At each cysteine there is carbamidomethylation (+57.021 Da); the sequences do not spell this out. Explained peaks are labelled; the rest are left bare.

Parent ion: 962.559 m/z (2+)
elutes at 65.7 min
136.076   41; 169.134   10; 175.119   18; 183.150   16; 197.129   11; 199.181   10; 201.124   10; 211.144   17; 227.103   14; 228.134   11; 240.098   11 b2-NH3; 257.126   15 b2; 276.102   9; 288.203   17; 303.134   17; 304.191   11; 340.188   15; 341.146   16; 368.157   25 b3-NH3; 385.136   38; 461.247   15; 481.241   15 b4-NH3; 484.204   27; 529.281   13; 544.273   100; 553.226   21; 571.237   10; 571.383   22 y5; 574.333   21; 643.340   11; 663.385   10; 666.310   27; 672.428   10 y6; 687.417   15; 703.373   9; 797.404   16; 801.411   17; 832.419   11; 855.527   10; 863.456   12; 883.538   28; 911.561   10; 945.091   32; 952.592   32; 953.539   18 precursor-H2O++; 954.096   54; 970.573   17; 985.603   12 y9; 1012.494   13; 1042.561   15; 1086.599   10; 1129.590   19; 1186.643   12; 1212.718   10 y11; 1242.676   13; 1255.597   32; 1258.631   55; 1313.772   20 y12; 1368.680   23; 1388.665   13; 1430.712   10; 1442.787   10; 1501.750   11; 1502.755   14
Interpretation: QQQLLTNLAELTPLLTK (confidence 90%)
Modifications: none; Molecular formula: C86H150N22O27; Theoretical neutral mass: 1923.1041 Da; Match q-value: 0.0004; Organism: Synechocystis sp.; Observed mass: 1923.103 Da; Order not shown by the fragments: Q3-L5, N7-L8, A9-L11, P13-K17

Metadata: In terms of species, the sample is from Synechocystis sp. PCC 6803 substr. GT-I. Conditions of this sample: strain: PCC 6803 substrain GT-I; material: cells; medium: BG-11; setting: turbidostat photobioreactor, artificial day-night light regime, 7% CO2. Cleavage enzyme: trypsin. Instrument: Q Exactive HF; fragmentation: HCD.